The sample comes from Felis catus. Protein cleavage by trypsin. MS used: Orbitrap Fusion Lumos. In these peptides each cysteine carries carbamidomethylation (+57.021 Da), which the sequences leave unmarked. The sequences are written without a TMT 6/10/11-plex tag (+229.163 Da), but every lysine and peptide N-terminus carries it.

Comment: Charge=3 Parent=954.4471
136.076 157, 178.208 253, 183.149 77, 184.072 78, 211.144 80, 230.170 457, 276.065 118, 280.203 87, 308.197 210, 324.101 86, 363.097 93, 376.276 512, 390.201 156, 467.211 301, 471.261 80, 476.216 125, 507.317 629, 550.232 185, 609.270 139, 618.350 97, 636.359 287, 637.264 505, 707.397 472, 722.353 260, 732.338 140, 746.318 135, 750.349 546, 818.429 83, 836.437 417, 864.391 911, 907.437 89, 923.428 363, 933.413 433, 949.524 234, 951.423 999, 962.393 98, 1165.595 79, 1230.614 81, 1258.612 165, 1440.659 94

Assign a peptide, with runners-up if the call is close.
CCSINSPPLYCDSEIEAEMK, confident, 99%

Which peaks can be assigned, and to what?
- imm Y, 136.08
- internal-PL-CO, 183.15
- internal-PL, 211.14
- tag ion, 230.17
- internal-CD, 276.07
- internal-PPL, 308.20
- internal-YC, 324.10
- internal-CDS, 363.10
- y1, 376.28
- b1, 390.20
- internal-PPLY, 471.26
- y2, 507.32
- b2, 550.23
- a3, 609.27
- y3-H2O, 618.35
- y3, 636.36
- b3, 637.26
- y4, 707.40
- a4, 722.35
- b4-H2O, 732.34
- internal-PPLYCD, 746.32
- b4, 750.35
- y5-H2O, 818.43
- y5, 836.44
- b5, 864.39
- y13++, 907.44
- a6, 923.43
- b6-H2O, 933.41
- y6, 949.52
- b6, 951.42
- y8, 1165.60
- a9, 1230.61
- b9, 1258.61
- y10, 1440.66